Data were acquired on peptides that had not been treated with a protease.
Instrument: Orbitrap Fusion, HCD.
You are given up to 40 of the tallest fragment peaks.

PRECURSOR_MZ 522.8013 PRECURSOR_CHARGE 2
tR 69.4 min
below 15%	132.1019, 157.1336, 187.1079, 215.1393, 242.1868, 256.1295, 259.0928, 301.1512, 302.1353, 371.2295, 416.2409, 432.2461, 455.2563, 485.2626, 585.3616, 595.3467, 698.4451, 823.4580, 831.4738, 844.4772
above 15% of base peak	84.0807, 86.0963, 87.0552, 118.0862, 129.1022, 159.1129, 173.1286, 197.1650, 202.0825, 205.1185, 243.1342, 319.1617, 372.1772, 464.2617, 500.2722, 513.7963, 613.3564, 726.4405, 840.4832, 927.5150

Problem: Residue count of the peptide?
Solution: A total of 9 residues.

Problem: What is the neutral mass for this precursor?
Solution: The expression (m/z − 1.00728) × 2 evaluates to 1043.588 Da.

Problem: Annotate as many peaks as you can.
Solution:
y(1) +V 118.0862
y(2) +S 205.1185
y(3) +N 319.1617
y(4) +L 432.2461
b(2) +KL 242.1868
b(3) +E 371.2295
b(4) +E 500.2722
b(5) +L 613.3564
b(6) +L 726.4405
b(7) +N 840.4832
b(8) +S 927.5150
b(8)²⁺ 464.2617
y(2)-H2O 187.1079
y(3)-H2O 301.1512
y(3)-NH3 302.1353
b(5)-H2O 595.3467
b(7)-NH3 823.4580
b(8)-H2O²⁺ 455.2563
a(5) 585.3616
a(6) 698.4451
parent-H2O²⁺ 513.7963
internal NS 202.0825
internal LE-CO 215.1393
internal LE 243.1342
internal EE 259.0928
internal LEE 372.1772
internal LEEL 485.2626
imm(K-NH3) 84.0807
imm(L/I) 86.0963
imm(N) 87.0552

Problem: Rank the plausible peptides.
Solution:
#1 KLEELLNSV - confident